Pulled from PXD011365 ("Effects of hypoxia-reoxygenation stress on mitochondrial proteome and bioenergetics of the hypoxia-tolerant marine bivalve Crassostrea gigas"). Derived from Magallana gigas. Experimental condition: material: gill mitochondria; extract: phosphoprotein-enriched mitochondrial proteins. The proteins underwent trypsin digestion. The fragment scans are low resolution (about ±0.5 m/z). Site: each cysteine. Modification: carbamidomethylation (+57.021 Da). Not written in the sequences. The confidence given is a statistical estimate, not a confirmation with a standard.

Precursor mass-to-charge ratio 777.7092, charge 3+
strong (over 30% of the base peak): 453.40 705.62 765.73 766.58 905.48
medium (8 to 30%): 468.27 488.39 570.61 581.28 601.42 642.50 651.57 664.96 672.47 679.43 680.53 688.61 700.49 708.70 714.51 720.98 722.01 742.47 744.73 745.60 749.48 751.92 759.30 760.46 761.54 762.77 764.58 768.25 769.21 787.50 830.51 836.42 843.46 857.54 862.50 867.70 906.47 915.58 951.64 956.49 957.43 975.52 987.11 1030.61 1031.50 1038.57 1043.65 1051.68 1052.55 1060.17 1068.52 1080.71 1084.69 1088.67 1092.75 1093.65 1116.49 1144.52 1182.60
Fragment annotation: 488.39: y4; 601.42: y5 +L; 672.47: y6 +A; 787.50: y7 +D; 915.58: y8 +Q; 1030.61: y9 +D; 1144.52: y10 +N; 688.61: y12++ +CA; 1060.17: y18++; 843.46: b7; 956.49: b8 +L; 1116.49: b9 +C; 651.57: b11++ +AN; 830.51: b14++ +DQD; 1043.65: b18++; 957.43: b8 13C; 1031.50: y9 13C
Best hit: VLECHGFLCANDQDALELVK, confident, 99%
Theoretical neutral mass: 2330.1035 Da; Matched intensity: 24%; Backbone bonds with an ion: 12 of 19; Taxon: Magallana gigas; Observed mass: 2330.106 Da; Stretches of unproven order: V1-L2, E3-F7, E17-L18, V19-K20